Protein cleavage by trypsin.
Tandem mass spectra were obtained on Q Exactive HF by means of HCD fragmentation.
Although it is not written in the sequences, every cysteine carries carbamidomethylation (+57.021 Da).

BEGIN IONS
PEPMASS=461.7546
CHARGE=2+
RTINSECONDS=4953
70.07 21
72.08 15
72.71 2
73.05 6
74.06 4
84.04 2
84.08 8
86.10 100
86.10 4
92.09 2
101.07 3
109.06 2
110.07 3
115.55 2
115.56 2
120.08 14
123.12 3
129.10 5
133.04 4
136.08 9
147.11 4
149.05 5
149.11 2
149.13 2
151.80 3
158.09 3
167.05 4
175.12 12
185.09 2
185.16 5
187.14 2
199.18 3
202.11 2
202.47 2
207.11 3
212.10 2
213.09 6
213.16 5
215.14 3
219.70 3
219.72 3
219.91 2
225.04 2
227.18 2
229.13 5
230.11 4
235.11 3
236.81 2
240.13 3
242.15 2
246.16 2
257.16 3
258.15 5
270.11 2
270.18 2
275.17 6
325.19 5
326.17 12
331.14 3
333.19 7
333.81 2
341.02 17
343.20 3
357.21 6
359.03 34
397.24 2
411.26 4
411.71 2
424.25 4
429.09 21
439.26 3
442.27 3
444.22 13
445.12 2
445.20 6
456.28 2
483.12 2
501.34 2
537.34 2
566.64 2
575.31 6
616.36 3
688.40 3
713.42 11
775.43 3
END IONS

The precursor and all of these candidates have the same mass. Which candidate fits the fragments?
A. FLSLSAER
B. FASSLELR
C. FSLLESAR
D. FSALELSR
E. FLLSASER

The peptide is FSLLESAR (C).

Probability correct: 99%
Labelled peaks: 175.12: y1 +R | 246.16: y2 +A | 333.19: y3 +S | 575.31: y5 +LE | 688.40: y6 +L | 775.43: y7 +S | 235.11: b2 +FS | 158.09: y1-NH3 | 229.13: y2-NH3 | 444.22: y4-H2O | 445.20: y4-NH3 | 207.11: a2 | 84.04: E-H2O immonium | 86.10: L/I immonium | 120.08: F immonium